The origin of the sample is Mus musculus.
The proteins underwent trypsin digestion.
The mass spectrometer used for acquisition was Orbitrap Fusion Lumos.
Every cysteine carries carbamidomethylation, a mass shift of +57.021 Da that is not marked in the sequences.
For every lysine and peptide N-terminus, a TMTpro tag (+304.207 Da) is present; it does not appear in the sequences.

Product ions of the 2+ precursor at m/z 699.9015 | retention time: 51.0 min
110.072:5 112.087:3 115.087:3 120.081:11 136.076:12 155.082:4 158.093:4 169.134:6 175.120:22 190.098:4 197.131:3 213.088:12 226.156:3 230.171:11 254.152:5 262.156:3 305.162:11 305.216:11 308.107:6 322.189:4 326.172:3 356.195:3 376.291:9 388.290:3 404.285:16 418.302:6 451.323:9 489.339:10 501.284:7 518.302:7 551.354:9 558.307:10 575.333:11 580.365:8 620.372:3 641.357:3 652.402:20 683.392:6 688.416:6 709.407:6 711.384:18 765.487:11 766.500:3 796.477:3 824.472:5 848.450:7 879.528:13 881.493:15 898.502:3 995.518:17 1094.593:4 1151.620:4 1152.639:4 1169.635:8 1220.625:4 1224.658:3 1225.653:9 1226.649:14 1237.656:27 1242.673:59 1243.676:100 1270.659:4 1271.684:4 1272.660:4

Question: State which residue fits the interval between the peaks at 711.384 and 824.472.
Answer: Observed 113.088, residue mass 113.084, matched to leucine or isoleucine (L/I).

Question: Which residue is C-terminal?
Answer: Arginine [R].

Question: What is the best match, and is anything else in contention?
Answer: VFCIGPVFR, almost certain

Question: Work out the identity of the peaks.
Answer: 175.120: y1, 322.189: y2, 575.333: y5, 688.416: y6, 848.450: y7, 995.518: y8, 404.285: b1, 551.354: b2, 711.384: b3, 824.472: b4, 881.493: b5, 158.093: y1-NH3, 305.162: y2-NH3, 501.284: y4-NH3, 558.307: y5-NH3, 376.291: a1, 683.392: a3, 796.477: a4, 254.152: internal GPV, 112.087: imm(R-NH3), 120.081: imm(F), 305.216: intact tag

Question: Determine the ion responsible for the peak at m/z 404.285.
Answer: m/z 404.285 is assigned as b1, that is, the first residue (V), charge 1+.

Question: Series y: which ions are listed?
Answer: y1, y2, y5, y6, y7 and y8.

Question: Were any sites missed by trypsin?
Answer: None were missed.